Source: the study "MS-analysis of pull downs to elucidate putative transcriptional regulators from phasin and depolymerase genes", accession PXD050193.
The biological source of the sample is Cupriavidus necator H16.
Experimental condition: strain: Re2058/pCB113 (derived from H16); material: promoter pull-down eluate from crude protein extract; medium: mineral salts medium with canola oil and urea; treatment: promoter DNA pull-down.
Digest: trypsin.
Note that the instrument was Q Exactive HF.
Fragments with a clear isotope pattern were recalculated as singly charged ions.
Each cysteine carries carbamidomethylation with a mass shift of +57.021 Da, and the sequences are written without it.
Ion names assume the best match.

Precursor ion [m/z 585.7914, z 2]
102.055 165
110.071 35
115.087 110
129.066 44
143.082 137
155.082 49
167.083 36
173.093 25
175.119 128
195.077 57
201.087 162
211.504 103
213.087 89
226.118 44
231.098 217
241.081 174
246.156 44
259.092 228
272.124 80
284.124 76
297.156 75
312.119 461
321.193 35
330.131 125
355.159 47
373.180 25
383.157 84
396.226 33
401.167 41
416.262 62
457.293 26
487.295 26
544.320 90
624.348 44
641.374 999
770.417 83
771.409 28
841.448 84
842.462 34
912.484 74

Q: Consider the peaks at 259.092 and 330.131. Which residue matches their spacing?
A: Gap 71.039: alanine (A), residue mass 71.037.

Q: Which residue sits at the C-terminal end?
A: Arginine, R.

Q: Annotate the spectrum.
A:
641.374: y7
312.119: b3-H2O
259.092: b2
231.098: a2
241.081: b2-H2O
102.055: a1
201.087: internal-EA
143.082: internal-AA
175.119: y1
330.131: b3
115.087: internal-AA-CO
544.320: y6
383.157: b4-H2O
841.448: y9
770.417: y8
272.124: internal-EAA
284.124: internal-EPG
297.156: internal-PGAA
912.484: y10
416.262: y4
155.082: internal-PG
355.159: internal-AEPG
129.066: internal-GA
624.348: y7-NH3
246.156: y2
226.118: internal-PGA
401.167: b4
321.193: y7^2
396.226: internal-PGAAV
487.295: y5
173.093: internal-EA-CO

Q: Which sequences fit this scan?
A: EEAAEPGAAVAR (confident, 99%)

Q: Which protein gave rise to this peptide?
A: Large ribosomal RNA subunit accumulation protein YceD (H16_A2572, Q0K8L6), residues 61 to 72.

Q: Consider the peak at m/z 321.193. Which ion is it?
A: Assignment for m/z 321.193: y7^2, i.e. the last 7 residues (PGAAVAR), charge 2+.